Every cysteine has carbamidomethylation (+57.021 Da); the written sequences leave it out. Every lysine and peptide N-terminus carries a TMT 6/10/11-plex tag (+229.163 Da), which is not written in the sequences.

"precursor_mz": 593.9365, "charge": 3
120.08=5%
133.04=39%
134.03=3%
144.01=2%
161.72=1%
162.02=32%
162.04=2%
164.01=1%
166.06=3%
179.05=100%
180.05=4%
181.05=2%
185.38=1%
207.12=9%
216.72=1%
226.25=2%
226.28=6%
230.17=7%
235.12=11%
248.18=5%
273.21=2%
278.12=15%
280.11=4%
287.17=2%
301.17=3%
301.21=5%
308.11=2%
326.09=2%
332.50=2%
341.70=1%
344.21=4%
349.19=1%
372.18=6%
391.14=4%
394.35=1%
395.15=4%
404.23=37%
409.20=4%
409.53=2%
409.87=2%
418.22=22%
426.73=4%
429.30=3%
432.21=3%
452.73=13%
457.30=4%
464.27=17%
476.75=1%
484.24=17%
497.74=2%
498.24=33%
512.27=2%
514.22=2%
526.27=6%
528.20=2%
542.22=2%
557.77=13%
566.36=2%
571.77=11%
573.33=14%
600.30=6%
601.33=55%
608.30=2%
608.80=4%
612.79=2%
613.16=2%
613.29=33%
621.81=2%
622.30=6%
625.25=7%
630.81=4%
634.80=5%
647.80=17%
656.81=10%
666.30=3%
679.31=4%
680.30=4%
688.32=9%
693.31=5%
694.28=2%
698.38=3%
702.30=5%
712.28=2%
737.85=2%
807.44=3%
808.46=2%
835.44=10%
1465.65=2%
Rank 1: AYHPHCFTCVVC
Confidence: 99%
Modified residues: only the fixed ones; Elemental formula: C75[13C]4H115N20[15N]O20S3; Error: -1.0 ppm; Explained intensity: 59%; Bonds covered: 11 of 11; Protein: Zyxin (ZYX, Q15942); Observed mass: 1778.788 Da; Stretches of unproven order: none
Peak assignments: 120.08 imm. F, 133.04 imm. C(cam), 179.05 y1, 207.12 internal-HP-28, 230.17 intact tag, 235.12 internal-HP, 273.21 a1, 278.12 y2, 280.11 internal-CF-28, 301.17 b3^2, 301.21 b1, 308.11 internal-CF, 395.15 internal-PHC, 418.22 b5^2, 464.27 b2, 498.24 b6^2, 542.22 internal-PHCF, 571.77 b7^2, 573.33 a3, 601.33 b3, 613.29 b8-18^2, 622.30 b8^2, 693.31 b9-18^2, 698.38 b4, 702.30 b9^2, 807.44 a5, 835.44 b5

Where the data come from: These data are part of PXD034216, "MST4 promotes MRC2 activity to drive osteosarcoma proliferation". The sample was obtained from Homo sapiens. Cell pellets lysed in SDT buffer, FASP trypsin digestion, TMT 6-plex labelling, high-pH reverse-phase fractionation, nanoLC C18 separation, Orbitrap data-dependent top10 HCD acquisition in positive mode. Sample conditions: strain: SaOS-2; material: osteosarcoma cells; tmt mix: MST4 overexpression and empty vector control, three replicates each. Proteolysis: trypsin. The measurements used Orbitrap Fusion as the mass spectrometer and HCD for fragmentation.